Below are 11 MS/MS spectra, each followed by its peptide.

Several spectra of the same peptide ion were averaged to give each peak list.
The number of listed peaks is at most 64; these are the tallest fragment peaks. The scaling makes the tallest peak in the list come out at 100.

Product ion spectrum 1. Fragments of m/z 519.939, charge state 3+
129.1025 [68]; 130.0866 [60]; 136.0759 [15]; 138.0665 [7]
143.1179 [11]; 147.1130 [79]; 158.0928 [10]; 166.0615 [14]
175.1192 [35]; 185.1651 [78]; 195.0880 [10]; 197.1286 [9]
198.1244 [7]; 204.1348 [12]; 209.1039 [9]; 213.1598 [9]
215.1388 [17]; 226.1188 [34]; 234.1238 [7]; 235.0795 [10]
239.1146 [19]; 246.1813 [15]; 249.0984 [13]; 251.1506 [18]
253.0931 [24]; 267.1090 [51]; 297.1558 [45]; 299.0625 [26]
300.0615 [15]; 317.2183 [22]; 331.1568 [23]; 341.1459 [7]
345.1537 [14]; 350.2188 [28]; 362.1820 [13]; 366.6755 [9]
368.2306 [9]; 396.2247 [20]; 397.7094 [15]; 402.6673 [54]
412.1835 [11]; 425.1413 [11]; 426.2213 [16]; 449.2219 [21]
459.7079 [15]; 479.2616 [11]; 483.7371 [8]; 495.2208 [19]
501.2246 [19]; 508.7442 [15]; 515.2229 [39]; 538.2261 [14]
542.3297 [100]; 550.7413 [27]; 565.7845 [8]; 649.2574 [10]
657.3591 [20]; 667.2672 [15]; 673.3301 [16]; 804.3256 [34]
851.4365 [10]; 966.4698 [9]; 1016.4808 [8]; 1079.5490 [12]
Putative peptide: VIHEIDGHDPQAVK (near certain, 99%)
Protein match: Transketolase 2 (tktB, P33570) | Species: Escherichia coli
Peak labels: y5+ (542.33) | y1+ (147.11) | a2+ (185.17) | y1-H2O+ (129.10) | y1-NH3+ (130.09) | int PQA (297.16) | b3+ (350.22) | y3+ (317.22) | y12+++ (449.22) | int PQAV (396.22) | y6+ (657.36) | int HEID (495.22) | y8++ (426.22) | y12++ (673.33) | y2+ (246.18) | y7++ (397.71) | b9++ (508.74) | y10+ (1079.55) | int DGHD (425.14) | b4+ (479.26) | int DPQA (412.18) | y8+ (851.44) | b2+ (213.16) | y9+ (966.47) | y9++ (483.74) | b9+ (1016.48) | int DPQ (341.15)

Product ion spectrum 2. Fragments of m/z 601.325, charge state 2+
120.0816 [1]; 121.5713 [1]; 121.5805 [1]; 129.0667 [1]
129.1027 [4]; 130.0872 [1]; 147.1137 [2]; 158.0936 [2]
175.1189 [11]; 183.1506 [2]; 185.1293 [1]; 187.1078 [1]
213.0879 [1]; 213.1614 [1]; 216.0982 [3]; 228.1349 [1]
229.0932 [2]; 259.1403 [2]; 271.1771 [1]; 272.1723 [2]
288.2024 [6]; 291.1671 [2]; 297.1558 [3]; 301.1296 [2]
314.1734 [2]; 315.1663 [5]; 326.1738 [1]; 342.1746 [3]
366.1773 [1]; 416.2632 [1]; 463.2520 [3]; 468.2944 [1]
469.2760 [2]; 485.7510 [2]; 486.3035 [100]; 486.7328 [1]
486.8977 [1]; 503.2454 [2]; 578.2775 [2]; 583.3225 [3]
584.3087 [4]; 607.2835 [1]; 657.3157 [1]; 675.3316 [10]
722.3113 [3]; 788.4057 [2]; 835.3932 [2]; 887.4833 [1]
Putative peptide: VSQVLPN[+0.9840]SSAAK (very likely, 90%)
Protein match: Periplasmic serine endoprotease DegP (degP, P0C0V0) | Species: Escherichia coli
Peak labels: y7+ (675.33) | b3+ (315.17) | y1-H2O+ (129.10) | y5+ (463.25) | b3-H2O+ (297.16) | y6+ (578.28) | y1+ (147.11) | y9+ (887.48) | y3-H2O+ (271.18) | y1-NH3+ (130.09) | y7-H2O+ (657.32) | b2+ (187.11)

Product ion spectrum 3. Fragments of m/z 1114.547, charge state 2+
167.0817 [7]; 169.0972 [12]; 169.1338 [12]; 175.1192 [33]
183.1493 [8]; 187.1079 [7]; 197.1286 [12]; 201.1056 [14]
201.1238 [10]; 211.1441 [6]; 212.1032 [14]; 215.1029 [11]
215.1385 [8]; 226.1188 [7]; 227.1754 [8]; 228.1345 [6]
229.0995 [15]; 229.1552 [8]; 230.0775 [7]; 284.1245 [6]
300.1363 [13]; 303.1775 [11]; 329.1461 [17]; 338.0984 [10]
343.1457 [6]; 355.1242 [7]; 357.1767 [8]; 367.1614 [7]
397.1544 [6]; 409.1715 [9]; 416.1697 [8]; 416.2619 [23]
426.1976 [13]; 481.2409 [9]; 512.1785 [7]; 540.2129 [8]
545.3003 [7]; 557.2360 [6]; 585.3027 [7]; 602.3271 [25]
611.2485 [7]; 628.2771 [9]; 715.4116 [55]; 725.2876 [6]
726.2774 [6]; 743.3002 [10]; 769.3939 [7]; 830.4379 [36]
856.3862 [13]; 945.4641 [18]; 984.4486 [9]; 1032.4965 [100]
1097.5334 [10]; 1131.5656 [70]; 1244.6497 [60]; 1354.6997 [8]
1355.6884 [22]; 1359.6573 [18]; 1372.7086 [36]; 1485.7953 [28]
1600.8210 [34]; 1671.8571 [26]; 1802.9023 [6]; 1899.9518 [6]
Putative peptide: VDNPMADLQLVSDDLGELQR (near certain, 99%)
Protein match: Hydroxylamine reductase (hcp, P75825) | Species: Escherichia coli
Peak labels: y9+ (1032.50) | y10+ (1131.57) | y11+ (1244.65) | y6+ (715.41) | y7+ (830.44) | y12+ (1372.71) | y14+ (1600.82) | y1+ (175.12) | y13+ (1485.80) | y15+ (1671.86) | y5+ (602.33) | y3+ (416.26) | y12-NH3+ (1355.69) | y8+ (945.46) | b3+ (329.15) | int PM (229.10) | int NP (212.10) | int PM-CO (201.11) | int PMA (300.14) | b4+ (426.20) | b8+ (856.39) | y2+ (303.18) | b2+ (215.10) | b7+ (743.30) | b10+ (1097.53) | b9+ (984.45) | b4-NH3+ (409.17) | b6+ (628.28) | y12-H2O+ (1354.70) | b5-NH3+ (540.21) | int DLQ (357.18) | y5-NH3+ (585.30) | int DN (230.08) | b6-NH3+ (611.25) | a2+ (187.11) | y4+ (545.30) | b7-NH3+ (726.28) | b5+ (557.24) | int NPM (343.15) | y17+ (1899.95) | b7-H2O+ (725.29) | y16+ (1802.90)

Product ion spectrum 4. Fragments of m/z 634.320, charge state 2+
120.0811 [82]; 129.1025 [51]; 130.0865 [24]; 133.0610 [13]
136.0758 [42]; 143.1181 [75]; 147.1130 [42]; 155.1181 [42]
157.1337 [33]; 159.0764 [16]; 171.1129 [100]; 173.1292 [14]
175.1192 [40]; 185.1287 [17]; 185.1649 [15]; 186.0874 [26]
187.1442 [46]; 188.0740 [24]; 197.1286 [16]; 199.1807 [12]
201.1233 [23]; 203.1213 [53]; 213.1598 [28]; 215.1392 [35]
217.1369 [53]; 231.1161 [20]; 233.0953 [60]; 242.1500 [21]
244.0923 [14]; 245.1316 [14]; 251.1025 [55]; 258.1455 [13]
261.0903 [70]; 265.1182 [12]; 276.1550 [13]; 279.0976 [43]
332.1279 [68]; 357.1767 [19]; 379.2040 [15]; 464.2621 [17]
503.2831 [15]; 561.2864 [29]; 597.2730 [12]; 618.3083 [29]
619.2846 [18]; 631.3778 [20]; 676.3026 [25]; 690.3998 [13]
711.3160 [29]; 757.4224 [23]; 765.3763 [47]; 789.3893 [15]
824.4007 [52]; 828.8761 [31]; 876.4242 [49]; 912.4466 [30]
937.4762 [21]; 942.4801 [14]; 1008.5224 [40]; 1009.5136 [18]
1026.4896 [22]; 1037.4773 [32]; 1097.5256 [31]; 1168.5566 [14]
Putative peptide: VAANFFDQVEK (near certain, 99%)
Peak labels: b2+ (171.11) | Imm-F (120.08) | a2+ (143.12) | y1-H2O+ (129.10) | y1+ (147.11) | y9+ (1097.53) | y7+ (912.45) | y5+ (618.31) | y1-NH3+ (130.09) | y8+ (1026.49) | b3+ (242.15) | int QVE (357.18) | y4+ (503.28) | y10+ (1168.56) | y2+ (276.16) | y2-H2O+ (258.15)

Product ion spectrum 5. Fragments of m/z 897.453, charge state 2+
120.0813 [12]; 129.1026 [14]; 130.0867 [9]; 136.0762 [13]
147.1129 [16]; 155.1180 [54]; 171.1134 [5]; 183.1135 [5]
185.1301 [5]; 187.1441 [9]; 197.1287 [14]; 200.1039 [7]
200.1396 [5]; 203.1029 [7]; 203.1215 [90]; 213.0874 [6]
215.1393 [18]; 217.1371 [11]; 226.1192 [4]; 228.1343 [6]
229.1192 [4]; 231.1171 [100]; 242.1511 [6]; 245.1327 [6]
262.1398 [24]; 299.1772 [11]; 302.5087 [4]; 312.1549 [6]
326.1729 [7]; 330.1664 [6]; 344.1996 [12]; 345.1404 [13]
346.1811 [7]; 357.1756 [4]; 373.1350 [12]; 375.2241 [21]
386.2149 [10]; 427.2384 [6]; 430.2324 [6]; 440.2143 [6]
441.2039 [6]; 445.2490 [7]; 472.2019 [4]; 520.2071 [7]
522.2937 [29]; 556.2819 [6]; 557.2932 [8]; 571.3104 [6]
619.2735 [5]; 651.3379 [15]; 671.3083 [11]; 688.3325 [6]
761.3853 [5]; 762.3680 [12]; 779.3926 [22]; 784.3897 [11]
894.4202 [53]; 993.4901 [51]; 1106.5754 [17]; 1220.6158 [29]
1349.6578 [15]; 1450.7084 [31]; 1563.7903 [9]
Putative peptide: VMITENLVDQEFLDK (near certain, 99%)
Peak labels: b2+ (231.12) | a2+ (203.12) | y7+ (894.42) | y8+ (993.49) | y12+ (1450.71) | y10+ (1220.62) | y4+ (522.29) | y2+ (262.14) | y6+ (779.39) | y3+ (375.22) | int IT (215.14) | y9+ (1106.58) | y1+ (147.11) | y11+ (1349.66) | y5+ (651.34) | int IT-H2O (197.13) | y1-H2O+ (129.10) | int TEN (345.14) | y6-NH3+ (762.37) | int DQE (373.14) | Imm-F (120.08) | b3+ (344.20) | b7-NH3+ (784.39) | int MI-CO (217.14) | b6-NH3+ (671.31) | y13+ (1563.79) | int IT-CO (187.14) | y1-NH3+ (130.09) | int DQEF (520.21) | b4+ (445.25) | int MIT (346.18) | int NL (228.13) | int MI (245.13) | b4-H2O+ (427.24) | b5-H2O+ (556.28) | b6+ (688.33) | int NL-CO (200.14) | y6-H2O+ (761.39) | int VDQE (472.20) | int LD (229.12) | int ENL (357.18)

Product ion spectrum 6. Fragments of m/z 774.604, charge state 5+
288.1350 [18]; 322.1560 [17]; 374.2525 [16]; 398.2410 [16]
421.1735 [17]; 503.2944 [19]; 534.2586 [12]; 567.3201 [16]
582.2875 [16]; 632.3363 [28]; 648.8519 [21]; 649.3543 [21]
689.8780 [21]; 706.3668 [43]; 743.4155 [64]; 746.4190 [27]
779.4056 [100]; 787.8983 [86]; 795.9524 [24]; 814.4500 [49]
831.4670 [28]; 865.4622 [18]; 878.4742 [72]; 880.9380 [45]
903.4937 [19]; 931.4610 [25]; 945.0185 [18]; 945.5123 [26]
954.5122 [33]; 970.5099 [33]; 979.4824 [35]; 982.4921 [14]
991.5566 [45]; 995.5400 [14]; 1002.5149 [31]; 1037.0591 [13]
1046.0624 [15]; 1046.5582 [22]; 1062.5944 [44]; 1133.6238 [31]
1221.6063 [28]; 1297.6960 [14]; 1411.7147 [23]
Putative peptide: VALNKPDVAGLYHLVASGTTTWYDYAALVFEEARK (near certain, 99%)
Protein match: dTDP-4-dehydrorhamnose reductase (rfbD, P37760) | Species: Escherichia coli
Peak labels: y6+ (779.41) | y13++ (787.90) | y7+ (878.47) | y14++ (880.94) | y8+ (991.56) | y9+ (1062.59) | y12++ (706.37) | y10+ (1133.62) | y5+ (632.34) | b16++ (831.47) | b14++ (746.42) | b19-NH3++ (945.51) | y15++ (931.46) | b15++ (795.95) | y12+ (1411.71) | b21-NH3++ (1046.56) | y11++ iso1 (649.35) | b13++ (689.88) | y11++ (648.85) | y4+ (503.29) | b18++ (903.49) | b19-H2O++ (945.02) | int TW (288.14) | int DYAA (421.17) | b4+ (398.24) | y3+ (374.25) | y10++ (567.32) | b21-H2O++ (1046.06) | b20-H2O++ (995.54)

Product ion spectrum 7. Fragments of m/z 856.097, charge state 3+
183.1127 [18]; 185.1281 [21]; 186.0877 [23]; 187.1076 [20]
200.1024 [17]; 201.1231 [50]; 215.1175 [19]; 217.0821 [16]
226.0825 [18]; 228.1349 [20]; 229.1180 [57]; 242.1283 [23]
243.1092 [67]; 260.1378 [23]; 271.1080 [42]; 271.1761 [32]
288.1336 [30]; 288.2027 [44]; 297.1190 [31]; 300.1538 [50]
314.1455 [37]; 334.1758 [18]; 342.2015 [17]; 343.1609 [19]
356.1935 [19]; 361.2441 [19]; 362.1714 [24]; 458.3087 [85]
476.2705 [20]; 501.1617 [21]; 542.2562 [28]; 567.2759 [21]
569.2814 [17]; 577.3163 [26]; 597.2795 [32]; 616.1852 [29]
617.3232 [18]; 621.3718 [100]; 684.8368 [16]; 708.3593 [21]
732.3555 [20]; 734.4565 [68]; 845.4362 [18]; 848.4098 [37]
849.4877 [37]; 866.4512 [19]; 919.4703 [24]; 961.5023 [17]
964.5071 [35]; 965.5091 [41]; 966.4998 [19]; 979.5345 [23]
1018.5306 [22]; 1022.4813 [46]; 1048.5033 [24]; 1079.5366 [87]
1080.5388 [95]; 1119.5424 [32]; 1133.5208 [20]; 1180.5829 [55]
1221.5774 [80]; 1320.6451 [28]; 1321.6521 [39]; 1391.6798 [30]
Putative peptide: VC[+57.0215]SHLIVGLPGEGQAEC[+57.0215]LQTLER (very likely, 90%)
Protein match: Protein YhcC (yhcC, P0ADW6) | Species: Escherichia coli
Peak labels: y9+ (1119.54) | b5+ (597.28) | y7+ (919.47) | y8+ (1048.50) | b9+ (979.53) | b8+ (866.45) | a5+ (569.28)

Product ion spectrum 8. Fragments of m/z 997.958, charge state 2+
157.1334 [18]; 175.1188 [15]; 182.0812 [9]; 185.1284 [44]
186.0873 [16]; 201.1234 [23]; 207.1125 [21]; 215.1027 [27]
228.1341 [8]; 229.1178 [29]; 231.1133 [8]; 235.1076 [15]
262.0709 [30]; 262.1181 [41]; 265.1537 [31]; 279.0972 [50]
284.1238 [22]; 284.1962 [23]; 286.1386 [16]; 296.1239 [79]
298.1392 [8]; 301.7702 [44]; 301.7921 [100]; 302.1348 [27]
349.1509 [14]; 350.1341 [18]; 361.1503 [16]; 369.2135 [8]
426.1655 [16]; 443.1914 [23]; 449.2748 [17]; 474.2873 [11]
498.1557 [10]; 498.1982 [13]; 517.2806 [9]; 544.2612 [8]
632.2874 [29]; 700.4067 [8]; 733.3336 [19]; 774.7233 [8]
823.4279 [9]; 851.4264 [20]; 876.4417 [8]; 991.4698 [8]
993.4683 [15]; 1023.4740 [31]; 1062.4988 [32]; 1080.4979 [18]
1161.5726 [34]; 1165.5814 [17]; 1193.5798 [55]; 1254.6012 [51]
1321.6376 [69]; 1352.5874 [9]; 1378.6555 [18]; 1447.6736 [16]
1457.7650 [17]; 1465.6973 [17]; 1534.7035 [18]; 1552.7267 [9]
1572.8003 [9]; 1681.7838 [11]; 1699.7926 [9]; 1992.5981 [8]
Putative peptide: VDSIEVAHGDGLQGSSFNY (near certain, 99%)
Protein match: 4-hydroxy-2-oxovalerate aldolase (mhpE, P51020) | Species: Escherichia coli
Peak labels: y2+ (296.12) | b13+ (1321.64) | b12+ (1193.58) | y2-NH3+ (279.10) | int FN (262.12) | b10+ (1023.47) | int EV (229.12) | b3+ (302.13) | b2+ (215.10) | int SI (201.12) | y3+ (443.19) | b3-H2O+ (284.12) | int SF-CO (207.11) | b8+ (851.43) | b16-H2O+ (1534.70) | b11+ (1080.50) | b14+ (1378.66) | b15+ (1465.70) | a12+ (1165.58) | y3-NH3+ (426.17) | b15-H2O+ (1447.67) | int DGL (286.14) | int QG (186.09) | int SF (235.11) | int SFN (349.15) | b17-H2O+ (1681.78) | y13+ (1352.59) | a8+ (823.43) | y1+ (182.08) | b16+ (1552.73) | b17+ (1699.79) | b5+ (544.26)

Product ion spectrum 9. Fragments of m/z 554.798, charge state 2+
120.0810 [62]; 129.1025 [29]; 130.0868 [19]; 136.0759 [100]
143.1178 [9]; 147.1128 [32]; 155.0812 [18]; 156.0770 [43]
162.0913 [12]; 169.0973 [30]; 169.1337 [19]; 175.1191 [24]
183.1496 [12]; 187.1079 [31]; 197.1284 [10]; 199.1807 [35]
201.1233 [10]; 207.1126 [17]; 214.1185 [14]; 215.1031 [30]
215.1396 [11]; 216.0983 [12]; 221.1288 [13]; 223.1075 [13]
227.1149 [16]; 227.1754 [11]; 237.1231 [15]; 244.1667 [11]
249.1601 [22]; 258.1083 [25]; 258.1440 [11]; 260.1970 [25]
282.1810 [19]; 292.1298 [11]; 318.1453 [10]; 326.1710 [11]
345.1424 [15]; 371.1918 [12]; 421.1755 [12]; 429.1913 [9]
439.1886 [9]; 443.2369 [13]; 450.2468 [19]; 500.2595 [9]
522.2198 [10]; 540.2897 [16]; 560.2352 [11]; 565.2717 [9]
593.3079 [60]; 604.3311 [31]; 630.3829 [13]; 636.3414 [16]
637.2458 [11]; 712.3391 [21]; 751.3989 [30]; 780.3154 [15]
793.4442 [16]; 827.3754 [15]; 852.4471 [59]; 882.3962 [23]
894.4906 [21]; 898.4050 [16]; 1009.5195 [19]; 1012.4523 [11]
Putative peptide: VDTYQEILK (near certain, 99%)
Peak labels: Imm-Y (136.08) | y1+ (147.11) | a2+ (187.11) | b2+ (215.10) | y1-H2O+ (129.10) | y2+ (260.20) | y7+ (894.49) | y1-NH3+ (130.09) | y8+ (1009.52) | y6+ (793.44) | y5+ (630.38) | int QEI (371.19) | int YQE (421.18) | int TYQE (522.22)

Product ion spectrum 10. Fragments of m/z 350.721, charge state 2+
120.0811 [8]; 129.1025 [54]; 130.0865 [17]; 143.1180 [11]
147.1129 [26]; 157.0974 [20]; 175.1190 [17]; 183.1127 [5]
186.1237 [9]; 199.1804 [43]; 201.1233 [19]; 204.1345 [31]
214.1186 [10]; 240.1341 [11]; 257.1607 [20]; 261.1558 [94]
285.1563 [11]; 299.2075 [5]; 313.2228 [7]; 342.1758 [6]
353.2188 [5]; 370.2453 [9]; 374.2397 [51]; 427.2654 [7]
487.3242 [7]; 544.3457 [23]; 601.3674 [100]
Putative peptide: VGGLLGGK (near certain, 99%)
Protein match: Isoaspartyl dipeptidase (iadA, P39377) | Species: Escherichia coli
Peak labels: y7+ (601.37) | y3+ (261.16) | a2+ (129.10) | y4+ (374.24) | y2+ (204.13) | y1+ (147.11) | y6+ (544.35) | b2+ (157.10) | y1-NH3+ (130.09) | b3+ (214.12) | a3+ (186.12) | y5+ (487.32)

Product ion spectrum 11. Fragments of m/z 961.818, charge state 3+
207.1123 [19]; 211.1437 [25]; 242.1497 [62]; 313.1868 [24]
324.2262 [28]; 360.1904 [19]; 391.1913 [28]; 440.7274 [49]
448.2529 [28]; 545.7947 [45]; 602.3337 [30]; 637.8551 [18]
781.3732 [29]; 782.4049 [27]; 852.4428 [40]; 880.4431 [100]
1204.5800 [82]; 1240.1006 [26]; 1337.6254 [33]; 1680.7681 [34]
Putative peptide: VREVC[+57.0215]HVPLIASGGAGTMEHFLEAFR (very likely, 90%)
Protein match: Imidazole glycerol phosphate synthase subunit HisF (hisF, P60664) | Species: Escherichia coli
Peak labels: b7+ (880.44) | b7++ (440.73) | b9++ (545.79) | a7+ (852.44) | y16+ (1680.77) | y11+ (1337.63) | b10++ (602.33) | b6+ (781.37) | int PLI (324.23) | b6++ (391.19) | y6+ (782.40) | int PL (211.14) | b11++ (637.86)

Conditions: The sample originates from Escherichia coli. Spectra were acquired by HCD fragmentation.